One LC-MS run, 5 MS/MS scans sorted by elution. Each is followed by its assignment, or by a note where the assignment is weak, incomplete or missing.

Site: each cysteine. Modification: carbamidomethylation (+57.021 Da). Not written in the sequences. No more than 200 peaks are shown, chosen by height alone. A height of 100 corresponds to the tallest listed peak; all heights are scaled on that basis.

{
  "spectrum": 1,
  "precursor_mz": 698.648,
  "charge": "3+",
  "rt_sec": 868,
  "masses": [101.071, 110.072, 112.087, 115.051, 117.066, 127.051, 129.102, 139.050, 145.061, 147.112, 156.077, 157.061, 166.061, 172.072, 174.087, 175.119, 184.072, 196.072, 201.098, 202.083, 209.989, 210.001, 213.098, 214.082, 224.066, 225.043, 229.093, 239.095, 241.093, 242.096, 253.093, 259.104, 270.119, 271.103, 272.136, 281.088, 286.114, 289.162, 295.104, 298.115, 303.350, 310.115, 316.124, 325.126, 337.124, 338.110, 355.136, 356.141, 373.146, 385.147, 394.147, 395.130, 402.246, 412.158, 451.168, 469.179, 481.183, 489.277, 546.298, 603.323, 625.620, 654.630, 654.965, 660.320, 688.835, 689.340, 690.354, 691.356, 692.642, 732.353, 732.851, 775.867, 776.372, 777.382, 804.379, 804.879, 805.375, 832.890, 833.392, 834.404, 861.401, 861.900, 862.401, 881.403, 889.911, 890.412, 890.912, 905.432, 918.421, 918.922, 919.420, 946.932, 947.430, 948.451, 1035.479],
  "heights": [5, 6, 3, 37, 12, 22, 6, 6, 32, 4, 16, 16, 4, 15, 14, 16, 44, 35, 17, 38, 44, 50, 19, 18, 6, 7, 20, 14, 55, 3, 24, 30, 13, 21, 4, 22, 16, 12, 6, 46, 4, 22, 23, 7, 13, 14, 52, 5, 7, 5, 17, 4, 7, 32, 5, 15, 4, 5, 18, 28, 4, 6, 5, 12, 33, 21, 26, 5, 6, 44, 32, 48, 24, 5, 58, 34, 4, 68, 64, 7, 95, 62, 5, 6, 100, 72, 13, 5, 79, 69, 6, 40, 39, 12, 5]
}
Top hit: GGGSGGGAGNFASFGSTAGSSTFR, 70%
Explained peaks:
112.087,imm R-NH3
115.051,b2
172.072,b3
175.119,y1
184.072,int GGS-H2O
202.083,int GGS
241.093,b4-H2O
242.096,b4-H2O isotope
259.104,b4
298.115,b5-H2O
316.124,b5
355.136,b6-H2O
356.141,b6-H2O isotope
373.146,b6
412.158,b7-H2O
692.642,parent-H2O+++
832.890,y17++
833.392,y17++ isotope
861.401,y18++
861.900,y18++ isotope
862.401,y18++ 2nd isotope
881.403,y19-NH3++
889.911,y19++
890.412,y19++ isotope
890.912,y19++ 2nd isotope
918.421,y20++
918.922,y20++ isotope
919.420,y20++ 2nd isotope

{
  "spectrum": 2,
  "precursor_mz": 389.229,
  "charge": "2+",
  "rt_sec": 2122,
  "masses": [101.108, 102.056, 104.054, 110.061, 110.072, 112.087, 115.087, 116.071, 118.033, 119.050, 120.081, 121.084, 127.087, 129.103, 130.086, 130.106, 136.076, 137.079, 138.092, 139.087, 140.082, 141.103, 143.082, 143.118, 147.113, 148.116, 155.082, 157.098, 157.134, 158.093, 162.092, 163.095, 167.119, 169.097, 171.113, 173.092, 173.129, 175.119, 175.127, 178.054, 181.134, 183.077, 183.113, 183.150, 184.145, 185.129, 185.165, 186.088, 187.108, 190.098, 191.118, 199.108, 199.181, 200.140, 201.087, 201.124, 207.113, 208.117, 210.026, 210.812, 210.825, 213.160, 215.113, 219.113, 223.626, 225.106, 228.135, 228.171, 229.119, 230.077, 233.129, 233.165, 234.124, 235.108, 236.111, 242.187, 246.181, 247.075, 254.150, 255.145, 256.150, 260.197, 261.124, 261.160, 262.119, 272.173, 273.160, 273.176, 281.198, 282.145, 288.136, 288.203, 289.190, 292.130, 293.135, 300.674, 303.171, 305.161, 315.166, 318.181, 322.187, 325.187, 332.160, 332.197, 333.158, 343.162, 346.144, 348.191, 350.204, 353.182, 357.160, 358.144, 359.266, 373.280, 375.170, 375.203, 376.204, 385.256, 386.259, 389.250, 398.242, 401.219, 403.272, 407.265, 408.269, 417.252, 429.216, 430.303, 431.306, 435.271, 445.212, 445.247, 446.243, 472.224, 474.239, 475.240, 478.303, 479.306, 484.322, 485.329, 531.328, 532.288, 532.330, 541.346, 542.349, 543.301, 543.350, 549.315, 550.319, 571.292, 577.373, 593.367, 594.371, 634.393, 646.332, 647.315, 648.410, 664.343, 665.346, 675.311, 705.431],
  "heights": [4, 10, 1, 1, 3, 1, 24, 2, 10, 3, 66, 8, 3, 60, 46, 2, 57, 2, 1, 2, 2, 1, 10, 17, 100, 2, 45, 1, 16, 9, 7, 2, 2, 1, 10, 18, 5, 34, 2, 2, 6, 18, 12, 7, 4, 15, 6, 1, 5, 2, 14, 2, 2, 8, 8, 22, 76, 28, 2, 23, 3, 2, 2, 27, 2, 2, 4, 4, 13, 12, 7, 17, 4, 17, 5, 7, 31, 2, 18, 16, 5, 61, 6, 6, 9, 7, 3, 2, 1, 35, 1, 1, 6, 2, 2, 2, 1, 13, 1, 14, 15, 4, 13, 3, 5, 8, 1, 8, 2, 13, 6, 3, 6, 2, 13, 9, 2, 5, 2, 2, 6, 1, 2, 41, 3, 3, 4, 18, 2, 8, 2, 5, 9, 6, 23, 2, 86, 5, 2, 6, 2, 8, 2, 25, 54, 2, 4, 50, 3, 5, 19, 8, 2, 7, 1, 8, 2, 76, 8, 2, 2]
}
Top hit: EAVAFLK, 85%
Explained peaks:
101.108,imm K
102.056,a1
120.081,imm F
121.084,imm F isotope
129.103,y1-H2O
130.086,y1-NH3
130.106,y1-H2O isotope
147.113,y1
148.116,y1 isotope
173.092,a2
183.077,b2-H2O
201.087,b2
242.187,y2-H2O
260.197,y2
282.145,b3-H2O
289.190,y5++
318.181,int VAF
332.197,int AFL
353.182,b4-H2O
407.265,y3
408.269,y3 isotope
478.303,y4
479.306,y4 isotope
577.373,y5
648.410,y6

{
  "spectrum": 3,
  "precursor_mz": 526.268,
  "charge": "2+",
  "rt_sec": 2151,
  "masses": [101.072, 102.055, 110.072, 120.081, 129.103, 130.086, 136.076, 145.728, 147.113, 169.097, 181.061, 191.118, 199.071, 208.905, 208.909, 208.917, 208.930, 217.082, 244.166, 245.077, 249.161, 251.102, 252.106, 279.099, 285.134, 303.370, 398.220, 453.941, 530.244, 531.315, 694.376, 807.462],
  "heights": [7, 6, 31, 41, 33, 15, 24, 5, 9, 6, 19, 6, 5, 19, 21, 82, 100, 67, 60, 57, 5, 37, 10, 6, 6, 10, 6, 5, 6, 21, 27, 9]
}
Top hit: DELYSSLPK, 90%
Explained peaks:
102.055,imm E
129.103,y1-H2O
130.086,y1-NH3
136.076,imm Y
147.113,y1
217.082,a2
244.166,y2
245.077,b2
531.315,y5
694.376,y6
807.462,y7

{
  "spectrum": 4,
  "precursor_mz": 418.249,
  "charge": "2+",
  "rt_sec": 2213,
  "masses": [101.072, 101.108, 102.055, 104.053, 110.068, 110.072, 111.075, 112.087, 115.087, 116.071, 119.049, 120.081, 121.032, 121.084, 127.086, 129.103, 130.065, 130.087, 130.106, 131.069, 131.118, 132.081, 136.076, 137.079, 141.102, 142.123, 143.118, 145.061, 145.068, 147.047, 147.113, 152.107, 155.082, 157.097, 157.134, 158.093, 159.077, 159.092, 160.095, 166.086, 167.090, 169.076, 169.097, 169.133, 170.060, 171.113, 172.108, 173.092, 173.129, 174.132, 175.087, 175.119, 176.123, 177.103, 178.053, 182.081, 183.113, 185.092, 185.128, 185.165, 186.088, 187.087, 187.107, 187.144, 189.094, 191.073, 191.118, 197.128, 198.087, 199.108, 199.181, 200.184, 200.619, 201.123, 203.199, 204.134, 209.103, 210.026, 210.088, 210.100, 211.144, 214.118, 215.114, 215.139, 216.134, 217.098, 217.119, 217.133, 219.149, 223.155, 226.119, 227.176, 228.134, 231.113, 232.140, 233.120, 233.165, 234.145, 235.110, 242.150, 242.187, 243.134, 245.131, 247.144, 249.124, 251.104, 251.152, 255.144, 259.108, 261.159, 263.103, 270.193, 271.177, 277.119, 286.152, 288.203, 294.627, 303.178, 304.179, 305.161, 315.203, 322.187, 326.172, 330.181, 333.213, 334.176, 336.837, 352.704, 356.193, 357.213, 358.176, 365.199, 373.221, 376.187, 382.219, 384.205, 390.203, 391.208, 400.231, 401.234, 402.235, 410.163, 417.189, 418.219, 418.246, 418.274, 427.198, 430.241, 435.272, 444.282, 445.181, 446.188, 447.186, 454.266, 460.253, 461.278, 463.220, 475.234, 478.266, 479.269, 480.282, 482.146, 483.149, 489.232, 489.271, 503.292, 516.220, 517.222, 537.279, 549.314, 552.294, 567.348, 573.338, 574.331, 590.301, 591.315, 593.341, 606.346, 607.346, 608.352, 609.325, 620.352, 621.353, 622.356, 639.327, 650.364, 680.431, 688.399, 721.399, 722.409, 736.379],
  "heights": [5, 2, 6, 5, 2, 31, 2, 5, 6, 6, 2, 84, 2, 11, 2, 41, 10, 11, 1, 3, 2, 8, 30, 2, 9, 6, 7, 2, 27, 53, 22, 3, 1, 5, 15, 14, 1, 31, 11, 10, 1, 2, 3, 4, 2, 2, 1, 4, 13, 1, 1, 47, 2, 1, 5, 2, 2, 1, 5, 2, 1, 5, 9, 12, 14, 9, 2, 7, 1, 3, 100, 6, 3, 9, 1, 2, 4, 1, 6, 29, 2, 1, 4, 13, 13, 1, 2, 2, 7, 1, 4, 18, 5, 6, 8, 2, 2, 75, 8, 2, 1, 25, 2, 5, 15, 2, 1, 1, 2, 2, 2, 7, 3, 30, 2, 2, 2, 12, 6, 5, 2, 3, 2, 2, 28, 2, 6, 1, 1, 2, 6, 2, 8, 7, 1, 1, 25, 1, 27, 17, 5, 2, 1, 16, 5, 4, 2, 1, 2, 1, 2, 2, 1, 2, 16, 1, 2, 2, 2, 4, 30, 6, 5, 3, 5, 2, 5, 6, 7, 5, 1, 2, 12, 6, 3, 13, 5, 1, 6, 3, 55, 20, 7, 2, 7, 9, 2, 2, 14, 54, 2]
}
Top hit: ILEFVSK, 98%
Explained peaks:
101.108,imm K
102.055,imm E
120.081,imm F
121.084,imm F isotope
129.103,y1-H2O
130.087,y1-NH3
130.106,y1-H2O isotope
147.113,y1
199.181,a2
200.184,a2 isotope
216.134,y2-H2O
217.119,y2-NH3
227.176,b2
234.145,y2
315.203,y3-H2O
333.213,y3
334.176,int FVS
352.704,y6-H2O++
358.176,int EFV-H2O
376.187,int EFV
390.203,int LEF
391.208,int LEF isotope
463.220,int EFVS
480.282,y4
489.271,int LEFV
503.292,b4
591.315,y5-H2O
609.325,y5
722.409,y6

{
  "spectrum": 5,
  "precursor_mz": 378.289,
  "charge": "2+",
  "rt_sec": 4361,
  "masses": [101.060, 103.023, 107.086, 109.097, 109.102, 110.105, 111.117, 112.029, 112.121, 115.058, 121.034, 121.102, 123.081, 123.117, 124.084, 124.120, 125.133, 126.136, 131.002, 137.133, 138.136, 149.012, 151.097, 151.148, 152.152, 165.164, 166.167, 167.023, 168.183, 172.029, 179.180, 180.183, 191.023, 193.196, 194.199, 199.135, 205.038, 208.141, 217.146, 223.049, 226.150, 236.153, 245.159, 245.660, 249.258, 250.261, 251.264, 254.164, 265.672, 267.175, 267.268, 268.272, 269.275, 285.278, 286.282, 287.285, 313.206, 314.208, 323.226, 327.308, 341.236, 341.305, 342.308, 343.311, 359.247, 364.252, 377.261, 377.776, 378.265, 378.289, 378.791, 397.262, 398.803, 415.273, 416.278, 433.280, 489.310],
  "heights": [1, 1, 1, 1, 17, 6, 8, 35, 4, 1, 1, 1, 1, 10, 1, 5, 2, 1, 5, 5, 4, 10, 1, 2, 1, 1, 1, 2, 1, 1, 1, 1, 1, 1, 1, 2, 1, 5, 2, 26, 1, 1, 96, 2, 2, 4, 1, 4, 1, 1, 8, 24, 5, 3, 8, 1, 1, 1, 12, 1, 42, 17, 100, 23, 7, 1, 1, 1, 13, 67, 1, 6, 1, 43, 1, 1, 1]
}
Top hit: none found

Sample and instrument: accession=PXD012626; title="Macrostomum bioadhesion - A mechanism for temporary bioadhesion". Taxon: Macrostomum lignano. Sample details: strain: DV1; material: tail tissue; extract: deglycosylated. The sample was digested using trypsin. Recorded with HCD fragmentation (instrument: Q Exactive).